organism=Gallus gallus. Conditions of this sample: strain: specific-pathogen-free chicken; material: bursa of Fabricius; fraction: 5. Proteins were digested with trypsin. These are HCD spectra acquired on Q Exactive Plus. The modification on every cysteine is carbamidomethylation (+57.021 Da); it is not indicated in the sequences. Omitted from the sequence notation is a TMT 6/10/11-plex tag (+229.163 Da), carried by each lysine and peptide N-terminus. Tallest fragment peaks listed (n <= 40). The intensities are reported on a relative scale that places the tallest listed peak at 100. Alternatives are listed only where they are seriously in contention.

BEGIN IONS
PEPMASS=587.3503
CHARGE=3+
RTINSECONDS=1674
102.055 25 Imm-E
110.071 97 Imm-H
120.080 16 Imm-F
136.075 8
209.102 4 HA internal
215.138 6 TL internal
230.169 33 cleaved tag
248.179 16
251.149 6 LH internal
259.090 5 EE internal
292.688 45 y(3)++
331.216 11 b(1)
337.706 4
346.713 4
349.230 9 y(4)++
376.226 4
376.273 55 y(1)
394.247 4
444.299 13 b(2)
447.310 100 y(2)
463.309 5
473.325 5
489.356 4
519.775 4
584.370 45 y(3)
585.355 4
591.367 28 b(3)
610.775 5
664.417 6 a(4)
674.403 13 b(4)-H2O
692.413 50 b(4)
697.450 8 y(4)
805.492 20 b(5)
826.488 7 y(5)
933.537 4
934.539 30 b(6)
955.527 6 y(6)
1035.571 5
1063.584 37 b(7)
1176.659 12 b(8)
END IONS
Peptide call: TLFTLEELHAK (0.99)
Mods: only the fixed ones
Elemental formula: C76[13C]8H136N16[15N]2O22
Error: +0.3 ppm
Explained intensity: 90%
Bonds covered: 10 of 10
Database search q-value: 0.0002
From protein: Unconventional myosin-Id (MYO1D, A0A8V0ZQP1)
Taxon: Gallus gallus
Neutral mass: 1759.029 Da